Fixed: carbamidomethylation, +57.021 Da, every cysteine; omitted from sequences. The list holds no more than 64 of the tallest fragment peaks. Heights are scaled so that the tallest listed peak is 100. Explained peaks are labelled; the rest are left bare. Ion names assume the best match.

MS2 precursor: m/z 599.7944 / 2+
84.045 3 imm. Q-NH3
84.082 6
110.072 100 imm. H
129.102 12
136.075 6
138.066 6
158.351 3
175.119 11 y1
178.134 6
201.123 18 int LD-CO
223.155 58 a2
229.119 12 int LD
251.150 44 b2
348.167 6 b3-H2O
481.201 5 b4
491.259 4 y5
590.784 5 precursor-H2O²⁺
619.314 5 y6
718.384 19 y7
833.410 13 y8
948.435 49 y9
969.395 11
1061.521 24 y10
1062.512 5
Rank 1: HLDDVQSGTAR - 99%
Modified residues: none
Chemical formula: C48H79N17O19
Backbone bonds with an ion: 7 of 10
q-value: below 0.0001
From protein: PilZ domain-containing protein (MXAN_5707, Q1D0H8)
Position in protein: 125-135
Species: Myxococcus xanthus
Residues the ladder does not order: S7-A10

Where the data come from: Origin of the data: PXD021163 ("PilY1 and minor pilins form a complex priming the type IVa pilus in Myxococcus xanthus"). The sample under study is from Myxococcus xanthus DK 1622. Sample conditions: strain: DK1622 derivative. Protease: trypsin. The instrument in this experiment was Q Exactive.